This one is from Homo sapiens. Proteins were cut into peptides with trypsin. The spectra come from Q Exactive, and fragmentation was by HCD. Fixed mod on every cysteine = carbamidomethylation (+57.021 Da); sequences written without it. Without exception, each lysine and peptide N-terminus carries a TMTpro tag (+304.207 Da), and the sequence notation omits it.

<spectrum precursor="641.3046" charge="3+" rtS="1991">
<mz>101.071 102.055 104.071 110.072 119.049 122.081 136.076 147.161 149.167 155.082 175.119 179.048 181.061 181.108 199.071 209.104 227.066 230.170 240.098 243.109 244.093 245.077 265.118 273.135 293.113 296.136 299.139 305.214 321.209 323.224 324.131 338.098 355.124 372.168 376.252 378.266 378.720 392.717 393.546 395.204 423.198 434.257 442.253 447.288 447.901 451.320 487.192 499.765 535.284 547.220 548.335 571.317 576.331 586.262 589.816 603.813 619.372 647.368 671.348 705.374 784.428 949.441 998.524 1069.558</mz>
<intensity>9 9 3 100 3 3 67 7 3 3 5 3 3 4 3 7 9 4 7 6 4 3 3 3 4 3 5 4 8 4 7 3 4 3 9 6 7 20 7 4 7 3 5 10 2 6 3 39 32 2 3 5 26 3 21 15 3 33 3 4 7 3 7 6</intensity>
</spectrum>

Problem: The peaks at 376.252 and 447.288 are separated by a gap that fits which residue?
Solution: A gap of 71.036 fits alanine (A), residue mass 71.037.

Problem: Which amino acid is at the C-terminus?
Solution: N, asparagine.

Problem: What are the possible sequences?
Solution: AAEAHVDAHYYEQN
Probability: 0.99
Not ruled out: none

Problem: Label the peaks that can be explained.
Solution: Q immonium (101.07) | E immonium (102.06) | H immonium (110.07) | Y immonium (136.08) | AH-CO internal (181.11) | AH internal (209.10) | y2-H2O (243.11) | y2-NH3 (244.09) | YE-CO internal (265.12) | YE internal (293.11) | tag ion (305.21) | DAH internal (324.13) | AHY internal (372.17) | b1 (376.25) | b5 2+ (392.72) | AHVD internal (423.20) | b6 2+ (442.25) | b2 (447.29) | DAHY internal (487.19) | b7 2+ (499.77) | b8 2+ (535.28) | a3 (548.34) | b3 (576.33) | b9 2+ (603.81) | a4 (619.37) | b4 (647.37) | b5 (784.43) | b7 (998.52) | b8 (1069.56)

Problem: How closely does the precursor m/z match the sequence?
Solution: Theoretical m/z = 641.3048, thus error = -0.4 ppm.

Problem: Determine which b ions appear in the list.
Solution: b1, b2, b3, b4, b5, b6, b7, b8 and b9.

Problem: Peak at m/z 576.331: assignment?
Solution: Ion: b3. m/z: 576.331. Corresponds to the first 3 residues (AAE), charge 1+.

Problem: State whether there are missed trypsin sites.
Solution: None.